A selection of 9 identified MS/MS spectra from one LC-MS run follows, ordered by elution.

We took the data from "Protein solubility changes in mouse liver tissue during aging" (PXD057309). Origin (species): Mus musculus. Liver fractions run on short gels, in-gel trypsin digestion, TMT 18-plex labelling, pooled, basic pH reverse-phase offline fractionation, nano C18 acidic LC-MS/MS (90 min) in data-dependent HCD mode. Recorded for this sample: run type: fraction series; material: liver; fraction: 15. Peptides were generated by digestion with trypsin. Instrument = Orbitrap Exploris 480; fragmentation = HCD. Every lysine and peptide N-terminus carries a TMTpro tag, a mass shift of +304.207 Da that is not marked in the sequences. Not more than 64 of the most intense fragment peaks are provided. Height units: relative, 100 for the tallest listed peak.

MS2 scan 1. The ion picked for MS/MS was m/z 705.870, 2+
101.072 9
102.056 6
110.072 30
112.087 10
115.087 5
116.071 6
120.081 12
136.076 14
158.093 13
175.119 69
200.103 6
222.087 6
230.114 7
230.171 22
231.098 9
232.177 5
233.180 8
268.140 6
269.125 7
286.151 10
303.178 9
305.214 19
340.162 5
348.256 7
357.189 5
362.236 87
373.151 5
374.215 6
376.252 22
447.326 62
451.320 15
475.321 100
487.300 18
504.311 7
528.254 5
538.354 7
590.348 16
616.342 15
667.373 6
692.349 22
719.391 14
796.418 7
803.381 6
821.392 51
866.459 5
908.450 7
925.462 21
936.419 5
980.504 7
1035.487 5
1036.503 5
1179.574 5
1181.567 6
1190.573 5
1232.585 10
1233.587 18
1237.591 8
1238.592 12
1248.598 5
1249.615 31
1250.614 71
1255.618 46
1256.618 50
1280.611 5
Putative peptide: AVDEFNQQR 99%
Mods: only the fixed ones
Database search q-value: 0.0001
Protein match: Aldehyde oxidase 3 (Aox3, G3X982)
Neutral mass: 1409.725 Da
Assigned peaks: 101.07 (Imm-Q), 102.06 (Imm-E), 112.09 (Imm-R-NH3), 120.08 (Imm-F), 158.09 (y1-NH3), 175.12 (y1), 286.15 (y2-NH3), 303.18 (y2), 305.21 (cleaved tag), 348.26 (a1), 376.25 (b1), 447.33 (a2), 475.32 (b2), 528.25 (y4-NH3), 590.35 (b3), 692.35 (y5), 719.39 (b4), 803.38 (y6-H2O), 821.39 (y6), 866.46 (b5), 936.42 (y7), 980.50 (b6), 1035.49 (y8)

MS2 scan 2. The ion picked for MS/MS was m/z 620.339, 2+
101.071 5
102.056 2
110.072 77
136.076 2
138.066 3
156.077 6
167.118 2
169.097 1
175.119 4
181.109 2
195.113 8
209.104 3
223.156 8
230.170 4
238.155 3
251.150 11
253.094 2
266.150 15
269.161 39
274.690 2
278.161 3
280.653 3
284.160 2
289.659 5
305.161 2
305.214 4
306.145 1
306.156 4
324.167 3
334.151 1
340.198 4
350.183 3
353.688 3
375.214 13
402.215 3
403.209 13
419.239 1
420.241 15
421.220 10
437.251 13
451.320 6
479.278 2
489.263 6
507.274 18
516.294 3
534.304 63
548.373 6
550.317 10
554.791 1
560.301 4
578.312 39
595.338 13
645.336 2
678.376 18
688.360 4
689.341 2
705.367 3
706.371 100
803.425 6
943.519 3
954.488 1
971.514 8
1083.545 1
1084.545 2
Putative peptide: DSAQPPAHL 99%
Mods: only the fixed ones
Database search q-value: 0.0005
Protein match: Copper chaperone for superoxide dismutase (Ccs, Q9WU84)
Neutral mass: 1238.663 Da
Assigned peaks: 101.07 (Imm-Q), 110.07 (Imm-H), 167.12 (internal PP-CO), 169.10 (internal PA), 181.11 (internal AH-CO), 195.11 (internal PP), 209.10 (internal AH), 251.15 (y2-H2O), 266.15 (internal PPA), 269.16 (y2), 305.21 (cleaved tag), 306.16 (internal PAH), 340.20 (y3), 403.21 (internal PPAH), 419.24 (y4-H2O), 420.24 (b1), 437.25 (y4), 479.28 (a2), 489.26 (b2-H2O), 507.27 (b2), 534.30 (y5), 550.32 (a3), 554.79 (b8²⁺), 560.30 (b3-H2O), 578.31 (b3), 645.34 (y6-NH3), 678.38 (a4), 688.36 (b4-H2O), 689.34 (b4-NH3), 706.37 (b4), 803.43 (b5), 943.52 (a7), 954.49 (b7-NH3), 971.51 (b7)

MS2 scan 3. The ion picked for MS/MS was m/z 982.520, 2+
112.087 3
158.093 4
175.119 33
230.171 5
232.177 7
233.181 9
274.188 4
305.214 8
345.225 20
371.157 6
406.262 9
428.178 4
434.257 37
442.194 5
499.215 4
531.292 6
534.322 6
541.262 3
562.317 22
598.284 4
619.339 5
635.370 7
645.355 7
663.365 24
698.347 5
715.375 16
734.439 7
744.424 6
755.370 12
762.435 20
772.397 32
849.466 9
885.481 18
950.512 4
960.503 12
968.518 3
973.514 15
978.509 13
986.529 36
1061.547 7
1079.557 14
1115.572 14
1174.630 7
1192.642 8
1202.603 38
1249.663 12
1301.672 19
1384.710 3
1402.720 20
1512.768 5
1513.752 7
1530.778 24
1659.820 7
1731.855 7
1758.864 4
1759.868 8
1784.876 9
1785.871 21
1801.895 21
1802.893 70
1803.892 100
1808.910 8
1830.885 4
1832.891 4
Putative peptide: EQTVSETLGPSGEAVR 99%
Mods: only the fixed ones
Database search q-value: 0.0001
Protein match: Protein FAM83H (Fam83h, Q148V8)
Neutral mass: 1963.025 Da
Assigned peaks: 112.09 (Imm-R-NH3), 158.09 (y1-NH3), 175.12 (y1), 274.19 (y2), 305.21 (cleaved tag), 345.23 (y3), 371.16 (internal PSGE), 406.26 (a1), 434.26 (b1), 442.19 (internal PSGEA), 531.29 (y5), 534.32 (a2), 541.26 (internal PSGEAV), 562.32 (b2), 635.37 (a3), 645.36 (b3-H2O), 663.37 (b3), 698.35 (y7-NH3), 715.38 (y7), 734.44 (a4), 744.42 (b4-H2O), 755.37 (y8-NH3), 762.44 (b4), 772.40 (y8), 849.47 (b5), 885.48 (y9), 950.51 (a6), 960.50 (b6-H2O), 968.52 (y10-H2O), 973.51 (p-H2O²⁺), 978.51 (b6), 986.53 (y10), 1061.55 (b7-H2O), 1079.56 (b7), 1115.57 (y11), 1174.63 (b8-H2O), 1192.64 (b8), 1202.60 (y12), 1249.66 (b9), 1301.67 (y13), 1384.71 (y14-H2O), 1402.72 (y14), 1512.77 (y15-H2O), 1513.75 (y15-NH3), 1530.78 (y15)

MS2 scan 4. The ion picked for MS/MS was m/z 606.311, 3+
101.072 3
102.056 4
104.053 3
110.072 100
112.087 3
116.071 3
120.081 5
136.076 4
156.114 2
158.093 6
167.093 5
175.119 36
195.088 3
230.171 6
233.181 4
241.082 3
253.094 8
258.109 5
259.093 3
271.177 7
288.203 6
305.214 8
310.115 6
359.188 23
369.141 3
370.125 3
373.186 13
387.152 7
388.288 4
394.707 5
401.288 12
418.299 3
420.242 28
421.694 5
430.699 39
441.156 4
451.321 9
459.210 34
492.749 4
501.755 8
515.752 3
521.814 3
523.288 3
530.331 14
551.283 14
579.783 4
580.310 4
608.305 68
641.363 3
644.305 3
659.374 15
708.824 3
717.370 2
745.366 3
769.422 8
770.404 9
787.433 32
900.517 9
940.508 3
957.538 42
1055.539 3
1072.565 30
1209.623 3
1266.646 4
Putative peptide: DMGHDGIQEEILR 99%
Mods: only the fixed ones
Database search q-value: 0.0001
Protein match: Chromatin-remodeling ATPase INO80 (Ino80, Q6ZPV2)
Neutral mass: 1815.911 Da
Assigned peaks: 101.07 (Imm-Q), 102.06 (Imm-E), 104.05 (Imm-M), 110.07 (Imm-H), 112.09 (Imm-R-NH3), 158.09 (y1-NH3), 167.09 (internal GH-CO), 175.12 (y1), 195.09 (internal GH), 241.08 (internal EE-H2O), 253.09 (internal HD), 258.11 (internal QE), 259.09 (internal EE), 271.18 (y2-NH3), 288.20 (y2), 305.21 (cleaved tag), 310.12 (internal GHD), 369.14 (internal QEE-H2O), 373.19 (b4²⁺), 387.15 (internal QEE), 401.29 (y3), 420.24 (b1), 421.69 (b5-H2O²⁺), 430.70 (b5²⁺), 441.16 (internal MGHD), 459.21 (b6²⁺), 515.75 (b7²⁺), 523.29 (a2), 530.33 (y4), 551.28 (b2), 579.78 (b8²⁺), 580.31 (a3), 608.31 (b3), 641.36 (y5-H2O), 644.31 (b9²⁺), 659.37 (y5), 708.82 (b10²⁺), 717.37 (a4), 745.37 (b4), 769.42 (y6-H2O), 770.40 (y6-NH3), 787.43 (y6), 900.52 (y7), 940.51 (y8-NH3), 957.54 (y8), 1055.54 (y9-NH3), 1072.57 (y9), 1209.62 (y10), 1266.65 (y11)

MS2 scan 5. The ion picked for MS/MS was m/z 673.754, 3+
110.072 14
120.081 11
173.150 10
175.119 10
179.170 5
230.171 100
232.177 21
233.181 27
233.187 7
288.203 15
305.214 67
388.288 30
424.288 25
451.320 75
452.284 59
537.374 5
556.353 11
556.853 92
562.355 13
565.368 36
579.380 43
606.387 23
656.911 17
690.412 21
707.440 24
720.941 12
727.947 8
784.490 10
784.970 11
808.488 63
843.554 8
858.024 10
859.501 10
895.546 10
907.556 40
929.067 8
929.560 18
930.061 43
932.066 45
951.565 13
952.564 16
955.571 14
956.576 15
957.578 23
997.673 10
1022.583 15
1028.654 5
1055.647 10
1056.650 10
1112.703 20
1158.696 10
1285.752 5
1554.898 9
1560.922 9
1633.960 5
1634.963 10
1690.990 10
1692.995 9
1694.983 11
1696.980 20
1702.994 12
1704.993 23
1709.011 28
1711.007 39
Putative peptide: FLKDVTQQK 99%
Mods: only the fixed ones
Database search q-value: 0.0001
Protein match: Cytochrome P450 2C70 (Cyp2c70, Q91W64)
Neutral mass: 2018.240 Da
Assigned peaks: 120.08 (Imm-F), 305.21 (cleaved tag), 424.29 (a1), 451.32 (y1), 452.28 (b1), 537.37 (a2), 556.85 (b4²⁺), 562.36 (y2-NH3), 565.37 (b2), 579.38 (y2), 606.39 (b5²⁺), 656.91 (b6²⁺), 690.41 (y3-NH3), 707.44 (y3), 720.94 (b7²⁺), 727.95 (y7²⁺), 784.49 (y8²⁺), 784.97 (b8²⁺), 808.49 (y4), 907.56 (y5), 997.67 (b3), 1022.58 (y6), 1112.70 (b4)

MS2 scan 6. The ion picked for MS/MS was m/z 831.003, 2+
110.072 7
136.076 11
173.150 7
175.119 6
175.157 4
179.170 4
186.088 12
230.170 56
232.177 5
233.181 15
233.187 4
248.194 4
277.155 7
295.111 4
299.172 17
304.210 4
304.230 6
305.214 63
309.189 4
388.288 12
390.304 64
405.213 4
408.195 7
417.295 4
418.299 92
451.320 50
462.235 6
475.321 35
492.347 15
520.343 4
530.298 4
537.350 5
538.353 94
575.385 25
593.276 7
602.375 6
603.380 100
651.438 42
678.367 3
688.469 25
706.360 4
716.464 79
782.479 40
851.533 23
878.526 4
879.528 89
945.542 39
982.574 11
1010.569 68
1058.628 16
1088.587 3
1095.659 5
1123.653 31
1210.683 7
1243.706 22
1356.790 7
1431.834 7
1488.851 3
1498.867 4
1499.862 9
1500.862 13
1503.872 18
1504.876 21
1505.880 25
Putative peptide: IGQLYMISK 99%
Mods: only the fixed ones
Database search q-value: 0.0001
Protein match: Cytoplasmic phosphatidylinositol transfer protein 1 (Pitpnc1, Q8K4R4)
Neutral mass: 1659.991 Da
Assigned peaks: 136.08 (Imm-Y), 186.09 (internal GQ), 277.16 (internal LY), 295.11 (internal YM), 299.17 (internal GQL), 305.21 (cleaved tag), 390.30 (a1), 405.21 (internal QLY), 408.20 (internal LYM), 418.30 (b1), 451.32 (y1), 462.24 (internal GQLY), 475.32 (b2), 520.34 (y2-H2O), 538.35 (y2), 575.39 (a3), 603.38 (b3), 651.44 (y3), 688.47 (a4), 716.46 (b4), 782.48 (y4), 851.53 (a5), 879.53 (b5), 945.54 (y5), 982.57 (a6), 1010.57 (b6), 1058.63 (y6), 1095.66 (a7), 1123.65 (b7), 1210.68 (b8), 1243.71 (y8)

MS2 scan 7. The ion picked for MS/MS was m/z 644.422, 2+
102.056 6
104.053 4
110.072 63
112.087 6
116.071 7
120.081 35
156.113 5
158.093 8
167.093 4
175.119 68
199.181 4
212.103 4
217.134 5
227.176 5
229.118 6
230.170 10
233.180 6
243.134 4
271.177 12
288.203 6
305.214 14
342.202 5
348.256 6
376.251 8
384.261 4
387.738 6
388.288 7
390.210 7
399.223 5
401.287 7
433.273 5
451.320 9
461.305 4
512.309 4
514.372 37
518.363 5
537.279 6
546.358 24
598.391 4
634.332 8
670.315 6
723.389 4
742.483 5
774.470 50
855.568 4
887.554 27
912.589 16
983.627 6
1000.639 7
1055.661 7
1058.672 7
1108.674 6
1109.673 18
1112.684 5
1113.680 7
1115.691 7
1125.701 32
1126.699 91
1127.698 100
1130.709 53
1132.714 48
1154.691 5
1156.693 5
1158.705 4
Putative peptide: AGLVELLLR 99%
Mods: only the fixed ones
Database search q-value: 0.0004
Protein match: Beta-2-syntrophin (Sntb2, Q61235)
Neutral mass: 1286.829 Da
Assigned peaks: 102.06 (Imm-E), 112.09 (Imm-R-NH3), 158.09 (y1-NH3), 175.12 (y1), 271.18 (y2-NH3), 288.20 (y2), 305.21 (cleaved tag), 342.20 (internal LVE), 348.26 (a1), 376.25 (b1), 384.26 (y3-NH3), 399.22 (internal GLVE), 401.29 (y3), 433.27 (b2), 514.37 (y4), 518.36 (a3), 546.36 (b3), 742.48 (y6), 774.47 (b5), 855.57 (y7), 887.55 (b6), 912.59 (y8), 1000.64 (b7)

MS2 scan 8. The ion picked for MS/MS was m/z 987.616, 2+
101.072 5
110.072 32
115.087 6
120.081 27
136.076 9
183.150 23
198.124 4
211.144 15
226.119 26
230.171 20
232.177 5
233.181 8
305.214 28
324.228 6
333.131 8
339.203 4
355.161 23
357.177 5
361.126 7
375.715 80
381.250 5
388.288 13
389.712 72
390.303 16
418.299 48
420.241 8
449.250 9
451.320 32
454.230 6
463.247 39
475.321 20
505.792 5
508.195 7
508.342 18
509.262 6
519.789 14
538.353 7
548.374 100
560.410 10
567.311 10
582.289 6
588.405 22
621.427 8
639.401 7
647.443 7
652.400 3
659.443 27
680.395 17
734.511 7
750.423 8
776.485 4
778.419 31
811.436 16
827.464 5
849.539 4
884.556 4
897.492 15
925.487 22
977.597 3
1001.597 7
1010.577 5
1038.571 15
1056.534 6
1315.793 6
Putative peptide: LGIAPQIQDLLGK 99%
Mods: only the fixed ones
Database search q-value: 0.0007
Protein match: Ras GTPase-activating-like protein IQGAP2 (Iqgap2, Q3UQ44)
Neutral mass: 1973.217 Da
Assigned peaks: 101.07 (Imm-Q), 305.21 (cleaved tag), 339.20 (internal PQI), 357.18 (internal IQD), 390.30 (a1), 418.30 (b1), 451.32 (y1), 475.32 (b2), 508.34 (y2), 560.41 (a3), 582.29 (internal PQIQD), 588.41 (b3), 621.43 (y3), 659.44 (b4), 734.51 (y4), 849.54 (y5), 884.56 (b6), 977.60 (y6), 1315.79 (y9)

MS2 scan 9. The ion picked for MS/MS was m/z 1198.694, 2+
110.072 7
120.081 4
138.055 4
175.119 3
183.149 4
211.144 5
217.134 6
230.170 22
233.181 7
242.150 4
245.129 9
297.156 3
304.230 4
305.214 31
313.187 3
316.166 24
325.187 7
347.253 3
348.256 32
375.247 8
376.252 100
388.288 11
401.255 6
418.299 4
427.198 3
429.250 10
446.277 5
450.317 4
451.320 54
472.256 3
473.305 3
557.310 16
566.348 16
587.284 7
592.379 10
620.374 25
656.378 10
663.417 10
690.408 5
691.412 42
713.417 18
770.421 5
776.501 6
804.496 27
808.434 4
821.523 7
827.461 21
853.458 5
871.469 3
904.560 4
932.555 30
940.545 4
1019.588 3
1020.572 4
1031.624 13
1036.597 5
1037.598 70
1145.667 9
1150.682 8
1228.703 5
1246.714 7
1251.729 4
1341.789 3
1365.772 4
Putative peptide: APFALQVNTLPLNFDK 99%
Mods: only the fixed ones
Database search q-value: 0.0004
Protein match: Pregnancy zone protein (Pzp, Q61838)
Neutral mass: 2395.373 Da
Assigned peaks: 120.08 (Imm-F), 183.15 (internal LP-CO), 211.14 (internal LP), 217.13 (internal PF-CO), 242.15 (internal LQ), 245.13 (internal PF), 305.21 (cleaved tag), 313.19 (internal ALQ), 316.17 (internal PFA), 325.19 (internal PLN), 348.26 (a1), 376.25 (b1), 429.25 (internal PFAL), 451.32 (y1), 472.26 (internal PLNF), 473.31 (b2), 557.31 (internal PFALQ), 566.35 (y2), 587.28 (internal PLNFD), 592.38 (a3), 620.37 (b3), 656.38 (internal PFALQV), 663.42 (a4), 691.41 (b4), 713.42 (y3), 776.50 (a5), 804.50 (b5), 827.46 (y4), 904.56 (a6), 932.56 (b6), 940.55 (y5), 1019.59 (y6-H2O), 1020.57 (y6-NH3), 1031.62 (b7), 1037.60 (y6), 1145.67 (b8), 1150.68 (y7), 1228.70 (b9-H2O), 1246.71 (b9), 1251.73 (y8), 1341.79 (b10-H2O), 1365.77 (y9)